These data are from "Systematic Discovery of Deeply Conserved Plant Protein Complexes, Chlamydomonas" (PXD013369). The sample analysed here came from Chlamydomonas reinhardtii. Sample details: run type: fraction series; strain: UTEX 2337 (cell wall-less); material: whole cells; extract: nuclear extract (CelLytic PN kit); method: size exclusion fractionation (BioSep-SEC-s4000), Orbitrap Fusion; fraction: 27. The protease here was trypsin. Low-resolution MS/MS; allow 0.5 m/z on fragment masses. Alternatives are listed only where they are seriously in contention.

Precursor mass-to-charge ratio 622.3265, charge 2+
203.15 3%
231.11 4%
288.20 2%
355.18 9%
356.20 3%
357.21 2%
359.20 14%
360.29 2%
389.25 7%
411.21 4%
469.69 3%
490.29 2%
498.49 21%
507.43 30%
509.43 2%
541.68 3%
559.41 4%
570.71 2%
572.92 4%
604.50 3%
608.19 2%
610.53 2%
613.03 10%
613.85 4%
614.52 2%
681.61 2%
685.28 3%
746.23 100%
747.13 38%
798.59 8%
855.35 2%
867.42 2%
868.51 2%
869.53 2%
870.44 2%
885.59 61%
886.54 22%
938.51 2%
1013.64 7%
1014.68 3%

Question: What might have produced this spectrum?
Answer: VMQPNDGLTLR
P(correct): 99%

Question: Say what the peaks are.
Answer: y8 885.59; y9^2 507.43; y8 13C 886.54; y9-H2O^2 498.49; b3 359.20; parent-H2O^2 613.03; y3 389.25; y9 1013.64; y5 559.41; b2 231.11; y10^2 572.92; a2 203.15; y9 13C 1014.68; b6 685.28; b8 855.35; b9-H2O 938.51; y2 288.20; b3 13C 360.29

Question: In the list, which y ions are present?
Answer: y2, y3, y5, y8, y9 and y10.

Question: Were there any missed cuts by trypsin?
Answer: Missed sites: 0.